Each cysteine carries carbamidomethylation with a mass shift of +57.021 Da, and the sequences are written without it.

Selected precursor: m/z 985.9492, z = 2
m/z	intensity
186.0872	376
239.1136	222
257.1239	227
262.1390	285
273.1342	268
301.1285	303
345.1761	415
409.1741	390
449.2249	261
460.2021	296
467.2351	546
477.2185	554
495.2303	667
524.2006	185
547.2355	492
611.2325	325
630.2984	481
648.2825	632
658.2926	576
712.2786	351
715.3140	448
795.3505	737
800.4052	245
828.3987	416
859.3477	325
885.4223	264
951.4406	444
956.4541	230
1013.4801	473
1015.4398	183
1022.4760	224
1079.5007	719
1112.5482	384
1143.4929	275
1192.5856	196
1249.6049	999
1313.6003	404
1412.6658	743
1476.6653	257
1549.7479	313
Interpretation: ANATHYGLGAGVFTSDM[Oxidation]DK
Posterior probability: 99%
Competing matches: -
Elemental formula: C84H127N23O30S; Calculated monoisotopic mass: 1969.8840 Da; Intensity explained: 96%; Backbone bonds with an ion: 15 of 18
Peak assignments:
  1249.6049 y13-CH4SO
  1412.6658 y14-CH4SO
  795.3505 y7-CH4SO
  1079.5007 y11-CH4SO
  495.2303 b5
  648.2825 y6-CH4SO
  658.2926 b6
  477.2185 b5-H2O
  467.2351 a5
  547.2355 y5-CH4SO
  630.2984 a6
  1013.4801 b11
  715.3140 b7
  951.4406 y9-CH4SO
  828.3987 b8
  345.1761 y3-CH4SO
  1313.6003 y13
  409.1741 y3
  1112.5482 b12
  186.0872 b2
  712.2786 y6
  611.2325 y5
  859.3477 y7
  301.1285 internal HY
  460.2021 y4-CH4SO
  262.1390 y2
  1143.4929 y11
  273.1342 internal HY-CO
  885.4223 b9
  1476.6653 y14
  800.4052 a8
  956.4541 b10
  257.1239 b3
  1022.4760 y10-CH4SO
  239.1136 b3-H2O
  1192.5856 y12-CH4SO
  524.2006 y4
  1015.4398 y9

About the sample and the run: Organism: Schistosoma mansoni. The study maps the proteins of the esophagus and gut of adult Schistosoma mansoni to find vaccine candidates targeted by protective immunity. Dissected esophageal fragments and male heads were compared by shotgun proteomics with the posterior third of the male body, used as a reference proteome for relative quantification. Sample conditions: material: male posterior third (back end); time: adult, 45 days after mouse infection; sex: male. Proteolysis: trypsin.